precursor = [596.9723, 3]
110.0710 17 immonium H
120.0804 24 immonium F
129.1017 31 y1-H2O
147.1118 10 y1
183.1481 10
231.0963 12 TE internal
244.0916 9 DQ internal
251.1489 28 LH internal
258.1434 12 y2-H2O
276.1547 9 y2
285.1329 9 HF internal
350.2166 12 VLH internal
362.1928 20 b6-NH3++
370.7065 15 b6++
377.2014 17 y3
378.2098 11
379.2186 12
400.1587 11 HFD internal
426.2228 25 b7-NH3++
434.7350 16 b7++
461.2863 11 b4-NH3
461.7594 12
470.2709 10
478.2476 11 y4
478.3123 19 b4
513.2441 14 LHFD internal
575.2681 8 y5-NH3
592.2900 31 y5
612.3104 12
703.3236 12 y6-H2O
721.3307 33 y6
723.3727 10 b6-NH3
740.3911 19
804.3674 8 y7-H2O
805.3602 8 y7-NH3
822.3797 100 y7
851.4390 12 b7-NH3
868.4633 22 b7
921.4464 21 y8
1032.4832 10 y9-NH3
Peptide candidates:
* KVLHFDQVTENTTEK, probability 0.99
PTMs: none; Formula: C78H125N21O27; Precursor mass error: -5.8 ppm; Intensity explained: 88%; Bond coverage: 10 of 14; Protein match: Serpin B4 (SERPINB4, P48594); Residues: 55-69; Protein's organism: Homo sapiens

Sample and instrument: Biological source: Homo sapiens. The fragments were produced by HCD.